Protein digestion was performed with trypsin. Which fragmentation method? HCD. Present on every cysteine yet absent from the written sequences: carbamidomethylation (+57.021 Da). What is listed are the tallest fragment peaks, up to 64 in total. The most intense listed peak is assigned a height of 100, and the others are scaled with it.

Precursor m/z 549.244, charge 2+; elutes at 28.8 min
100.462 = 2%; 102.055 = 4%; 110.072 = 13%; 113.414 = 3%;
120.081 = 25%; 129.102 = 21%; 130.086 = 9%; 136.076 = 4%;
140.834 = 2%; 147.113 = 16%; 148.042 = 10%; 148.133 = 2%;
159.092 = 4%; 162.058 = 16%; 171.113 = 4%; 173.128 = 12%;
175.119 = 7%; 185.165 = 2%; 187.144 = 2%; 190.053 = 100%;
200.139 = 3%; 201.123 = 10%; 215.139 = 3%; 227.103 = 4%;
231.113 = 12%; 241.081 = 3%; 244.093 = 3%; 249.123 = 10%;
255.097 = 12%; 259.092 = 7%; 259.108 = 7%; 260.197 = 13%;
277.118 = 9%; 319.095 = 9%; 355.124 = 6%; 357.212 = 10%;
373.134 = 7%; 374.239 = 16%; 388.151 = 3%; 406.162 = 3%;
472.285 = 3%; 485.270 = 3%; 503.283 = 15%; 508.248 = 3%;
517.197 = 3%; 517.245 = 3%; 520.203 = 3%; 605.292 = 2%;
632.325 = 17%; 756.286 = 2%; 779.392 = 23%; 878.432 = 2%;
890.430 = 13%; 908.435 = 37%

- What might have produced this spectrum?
  [Acetyl]-M[Oxidation]EFEENLK, high, 99%

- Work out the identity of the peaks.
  [(102.055, "Imm-E"), (120.081, "Imm-F"), (129.102, "y1-H2O"), (130.086, "y1-NH3"), (147.113, "y1"), (162.058, "a1"), (190.053, "b1"), (241.081, "internal EE-H2O"), (244.093, "internal EN"), (249.123, "internal EF-CO"), (255.097, "b2-CH4SO"), (259.092, "internal EE"), (259.108, "internal EF-H2O"), (260.197, "y2"), (277.118, "internal EF"), (319.095, "b2"), (355.124, "internal EEN-H2O"), (357.212, "y3-NH3"), (373.134, "internal EEN"), (374.239, "y3"), (388.151, "internal EFE-H2O"), (406.162, "internal EFE"), (485.270, "y4-H2O"), (503.283, "y4"), (517.245, "precursor-CH4SO²⁺"), (520.203, "internal FEEN"), (632.325, "y5"), (779.392, "y6"), (890.430, "y7-H2O"), (908.435, "y7")]

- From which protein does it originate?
  ATP-dependent translocase ABCB1 (Abcb1b, P06795), residues 1 to 8.

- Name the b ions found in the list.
  b1 and b2.

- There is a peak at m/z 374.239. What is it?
  What appears at m/z 374.239 is y3, namely the last 3 residues (NLK), charge 1+.